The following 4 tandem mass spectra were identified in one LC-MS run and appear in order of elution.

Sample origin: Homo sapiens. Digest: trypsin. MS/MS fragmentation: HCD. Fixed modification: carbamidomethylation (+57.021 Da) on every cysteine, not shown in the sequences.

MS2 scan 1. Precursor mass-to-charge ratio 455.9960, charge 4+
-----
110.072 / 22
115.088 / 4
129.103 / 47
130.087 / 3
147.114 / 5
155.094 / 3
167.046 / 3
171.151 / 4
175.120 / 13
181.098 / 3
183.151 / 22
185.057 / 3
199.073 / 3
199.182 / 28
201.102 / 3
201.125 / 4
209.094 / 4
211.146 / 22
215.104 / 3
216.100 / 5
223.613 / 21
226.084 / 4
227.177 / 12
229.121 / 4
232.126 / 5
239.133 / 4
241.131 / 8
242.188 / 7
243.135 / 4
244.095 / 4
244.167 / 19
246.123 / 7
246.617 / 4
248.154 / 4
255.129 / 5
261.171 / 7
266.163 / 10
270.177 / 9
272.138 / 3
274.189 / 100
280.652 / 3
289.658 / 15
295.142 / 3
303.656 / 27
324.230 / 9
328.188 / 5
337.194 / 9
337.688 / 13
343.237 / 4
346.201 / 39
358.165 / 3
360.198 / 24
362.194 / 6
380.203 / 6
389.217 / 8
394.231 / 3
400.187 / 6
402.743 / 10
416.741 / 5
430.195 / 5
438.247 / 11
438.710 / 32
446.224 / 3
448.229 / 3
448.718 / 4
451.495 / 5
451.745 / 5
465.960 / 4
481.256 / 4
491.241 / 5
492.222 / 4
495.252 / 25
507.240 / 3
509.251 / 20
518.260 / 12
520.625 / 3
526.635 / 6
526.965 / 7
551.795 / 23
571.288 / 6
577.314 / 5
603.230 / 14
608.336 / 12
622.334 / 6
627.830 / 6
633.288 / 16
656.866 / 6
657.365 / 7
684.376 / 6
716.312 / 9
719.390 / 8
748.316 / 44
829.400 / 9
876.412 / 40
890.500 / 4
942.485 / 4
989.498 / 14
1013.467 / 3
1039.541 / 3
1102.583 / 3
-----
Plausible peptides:
1. HKNEPLIIKDDEDVR [99%]
Ions assigned: imm(H) at 110.072, y1 at 175.120, int. PL-CO at 183.151, int. LI-CO at 199.182, int. PL at 211.146, int. DV at 215.104, int. NE-CO at 216.100, int. NE-H2O at 226.084, int. LI at 227.177, int. IK at 242.188, int. NE at 244.095, b4-H2O^2 at 246.123, b4-NH3^2 at 246.617, b2-H2O at 248.154, b4^2 at 255.129, b2 at 266.163, y2 at 274.189, b5-NH3^2 at 295.142, b5^2 at 303.656, int. PLI at 324.230, b6^2 at 360.198, b3-H2O at 362.194, b3 at 380.203, y3 at 389.217, b7^2 at 416.741, y7-NH3^2 at 430.195, y11^3 at 438.247, y7^2 at 438.710, precursor-H2O^4 at 451.495, precursor-NH3^4 at 451.745, y12^3 at 481.256, b4-H2O at 491.241, b4-NH3 at 492.222, y8^2 at 495.252, b4 at 509.251, y4 at 518.260, y9^2 at 551.795, y10^2 at 608.336, y5 at 633.288, y11^2 at 656.866, y11^2 iso1 at 657.365, b6 at 719.390, y6 at 748.316, y7 at 876.412, y8 at 989.498, y9 at 1102.583

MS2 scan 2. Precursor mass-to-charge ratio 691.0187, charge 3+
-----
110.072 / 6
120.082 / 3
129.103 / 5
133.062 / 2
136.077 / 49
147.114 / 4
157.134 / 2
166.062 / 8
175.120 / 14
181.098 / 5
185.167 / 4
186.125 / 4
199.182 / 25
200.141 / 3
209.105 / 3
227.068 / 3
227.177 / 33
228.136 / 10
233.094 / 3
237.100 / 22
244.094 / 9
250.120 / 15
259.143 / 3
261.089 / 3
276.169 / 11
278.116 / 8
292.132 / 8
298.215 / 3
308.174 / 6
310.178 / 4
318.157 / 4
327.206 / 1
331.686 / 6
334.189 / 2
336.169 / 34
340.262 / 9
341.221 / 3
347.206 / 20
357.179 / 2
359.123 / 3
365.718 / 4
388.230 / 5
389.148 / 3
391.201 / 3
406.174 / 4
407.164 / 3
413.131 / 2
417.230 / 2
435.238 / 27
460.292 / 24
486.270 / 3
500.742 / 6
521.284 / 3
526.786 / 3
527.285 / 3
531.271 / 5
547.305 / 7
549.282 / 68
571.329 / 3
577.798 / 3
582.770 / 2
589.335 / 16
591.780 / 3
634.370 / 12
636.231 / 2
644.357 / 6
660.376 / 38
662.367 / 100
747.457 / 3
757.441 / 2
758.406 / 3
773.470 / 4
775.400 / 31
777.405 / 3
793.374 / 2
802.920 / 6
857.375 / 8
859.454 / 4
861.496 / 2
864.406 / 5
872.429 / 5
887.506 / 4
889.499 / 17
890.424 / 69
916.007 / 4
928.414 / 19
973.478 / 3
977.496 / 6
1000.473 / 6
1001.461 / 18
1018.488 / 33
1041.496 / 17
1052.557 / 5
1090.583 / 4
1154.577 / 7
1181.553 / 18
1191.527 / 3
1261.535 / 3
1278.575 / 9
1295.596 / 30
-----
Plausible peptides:
1. [Acetyl]-SAIVHLINYQDDAELATR [90%]
Ions assigned: imm(H) at 110.072, imm(Y) at 136.077, y1 at 175.120, y2-NH3 at 259.143, y2 at 276.169, int. LIN at 341.221, y3 at 347.206, int. QDD at 359.123, int. INY at 391.201, int. NYQ at 406.174, y4 at 460.292, y9-H2O^2 at 500.742, y5-H2O at 571.329, y10-NH3^2 at 582.770, y5 at 589.335, y6 at 660.376, y7 at 775.400, y8 at 890.424, y9-H2O at 1000.473, y9-NH3 at 1001.461, y9 at 1018.488, y10 at 1181.553, y11-NH3 at 1278.575, y11 at 1295.596

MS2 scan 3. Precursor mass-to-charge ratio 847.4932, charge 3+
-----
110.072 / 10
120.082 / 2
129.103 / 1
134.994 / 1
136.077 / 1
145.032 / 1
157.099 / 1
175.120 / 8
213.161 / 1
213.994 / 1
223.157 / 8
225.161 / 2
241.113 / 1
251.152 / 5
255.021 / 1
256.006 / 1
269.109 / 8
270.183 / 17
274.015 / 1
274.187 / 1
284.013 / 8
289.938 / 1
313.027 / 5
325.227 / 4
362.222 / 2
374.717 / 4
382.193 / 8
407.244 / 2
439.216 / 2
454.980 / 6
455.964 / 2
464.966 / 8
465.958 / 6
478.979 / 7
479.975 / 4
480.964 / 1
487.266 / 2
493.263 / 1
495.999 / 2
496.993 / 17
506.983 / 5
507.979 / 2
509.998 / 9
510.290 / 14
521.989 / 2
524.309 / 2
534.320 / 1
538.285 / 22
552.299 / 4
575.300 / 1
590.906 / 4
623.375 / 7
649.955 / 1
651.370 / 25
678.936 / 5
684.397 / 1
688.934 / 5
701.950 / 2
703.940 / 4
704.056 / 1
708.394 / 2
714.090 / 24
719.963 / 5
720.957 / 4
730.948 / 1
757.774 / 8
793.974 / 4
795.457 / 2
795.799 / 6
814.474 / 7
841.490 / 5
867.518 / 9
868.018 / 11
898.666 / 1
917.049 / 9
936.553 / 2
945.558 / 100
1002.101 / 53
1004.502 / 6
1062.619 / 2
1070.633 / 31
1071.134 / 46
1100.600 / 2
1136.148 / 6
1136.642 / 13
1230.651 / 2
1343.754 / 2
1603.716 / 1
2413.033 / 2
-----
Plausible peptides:
1. VGLMHIGVFILLLLSGERNFGVR [99%]
Ions assigned: imm(H) at 110.072, imm(F) at 120.082, a2 at 129.103, b2 at 157.099, y1 at 175.120, int. HI-CO at 223.157, int. MH-CO at 241.113, int. HI at 251.152, int. MH at 269.109, b3 at 270.183, y2 at 274.187, y6^2 at 374.717, int. LMH at 382.193, int. HIGV at 407.244, int. GLMH at 439.216, a5 at 510.290, b5 at 538.285, y5-NH3 at 575.300, a6 at 623.375, b6 at 651.370, b13^2 at 703.940, b7 at 708.394, y20^3 at 757.774, y14^2 at 793.974, y22^3 at 814.474, precursor-H2O^3 at 841.490, y15^2 at 867.518, y15^2 iso1 at 868.018, y16^2 at 917.049, y17-H2O^2 at 936.553, y17^2 at 945.558, y18^2 at 1002.101, y9-NH3 at 1004.502, y19^2 at 1070.633, y19^2 iso1 at 1071.134, y20^2 at 1136.148, y20^2 iso1 at 1136.642, y12-NH3 at 1343.754

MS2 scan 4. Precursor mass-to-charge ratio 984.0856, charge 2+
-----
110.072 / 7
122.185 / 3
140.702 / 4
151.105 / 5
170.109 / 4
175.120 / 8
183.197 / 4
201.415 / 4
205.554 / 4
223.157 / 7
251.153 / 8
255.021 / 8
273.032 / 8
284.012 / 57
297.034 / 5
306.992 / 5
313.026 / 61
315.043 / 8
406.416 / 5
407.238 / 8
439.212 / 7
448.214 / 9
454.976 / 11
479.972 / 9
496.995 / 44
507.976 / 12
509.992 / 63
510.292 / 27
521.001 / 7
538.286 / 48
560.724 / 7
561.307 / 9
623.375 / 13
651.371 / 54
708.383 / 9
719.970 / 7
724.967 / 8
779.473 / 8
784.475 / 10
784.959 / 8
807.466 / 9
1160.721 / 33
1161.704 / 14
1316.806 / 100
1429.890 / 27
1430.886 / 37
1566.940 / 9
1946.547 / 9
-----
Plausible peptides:
1. VGLMHIGVFILLLLSGER [90%]
Ions assigned: imm(H) at 110.072, y1 at 175.120, y4 at 448.214, a5 at 510.292, b5 at 538.286, y5 at 561.307, a6 at 623.375, b6 at 651.371, b7 at 708.383, b8 at 807.466, y10 at 1160.721, y12 at 1316.806, y13 at 1429.890, y13 iso1 at 1430.886, y14 at 1566.940